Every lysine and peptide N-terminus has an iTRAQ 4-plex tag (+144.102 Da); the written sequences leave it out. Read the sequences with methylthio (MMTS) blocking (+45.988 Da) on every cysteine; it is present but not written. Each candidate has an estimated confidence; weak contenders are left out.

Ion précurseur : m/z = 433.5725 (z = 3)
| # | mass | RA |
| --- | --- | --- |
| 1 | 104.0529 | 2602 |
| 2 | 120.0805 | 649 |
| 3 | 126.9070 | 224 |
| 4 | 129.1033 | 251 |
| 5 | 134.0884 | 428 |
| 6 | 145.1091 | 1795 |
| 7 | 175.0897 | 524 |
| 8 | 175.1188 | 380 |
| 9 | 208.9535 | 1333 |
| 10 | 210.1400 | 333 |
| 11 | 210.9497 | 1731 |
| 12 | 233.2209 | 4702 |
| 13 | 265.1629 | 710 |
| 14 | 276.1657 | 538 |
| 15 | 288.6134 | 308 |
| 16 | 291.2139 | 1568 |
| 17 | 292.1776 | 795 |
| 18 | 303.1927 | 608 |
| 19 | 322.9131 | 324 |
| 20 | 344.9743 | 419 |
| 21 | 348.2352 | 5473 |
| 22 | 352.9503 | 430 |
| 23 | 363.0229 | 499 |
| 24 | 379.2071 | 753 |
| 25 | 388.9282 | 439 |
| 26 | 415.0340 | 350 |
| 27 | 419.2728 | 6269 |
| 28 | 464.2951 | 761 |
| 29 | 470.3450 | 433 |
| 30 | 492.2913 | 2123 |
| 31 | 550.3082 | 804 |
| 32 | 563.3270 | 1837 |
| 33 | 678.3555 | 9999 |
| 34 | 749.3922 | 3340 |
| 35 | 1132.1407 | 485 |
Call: FSLADAMAGK [0.99]
Modified residues: only the fixed ones; Formula: C52[13C]6H95N13[15N]2O16S; Mass error: +1.0 ppm; Intensity explained: 72%; Cleavages seen: 9 of 9; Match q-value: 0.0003; Precursor neutral mass: 1297.696 Da; Residues the ladder does not order: none
Peak annotations: M immonium at 104.0529; F immonium at 120.0805; whole tag at 145.1091; y(3)^2 at 210.1400; y(1) at 291.2139; b(1) at 292.1776; y(2) at 348.2352; b(2) at 379.2071; y(3) at 419.2728; a(3) at 464.2951; b(3) at 492.2913; y(4) at 550.3082; b(4) at 563.3270; b(5) at 678.3555; b(6) at 749.3922

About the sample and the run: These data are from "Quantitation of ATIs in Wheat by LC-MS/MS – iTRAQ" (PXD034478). Organisms in this study: Triticum aestivum and Triticum turgidum subsp. durum. Recorded for this sample: material: wholemeal flour (grain); extract: total extractable protein (50% 1-propanol, Tris-HCl, DTT), tryptic peptides; itraq mix: control cultivar (114, 116) and ATI-silenced line (115, 117). Digestion enzyme: trypsin. Instrument = Q Exactive HF.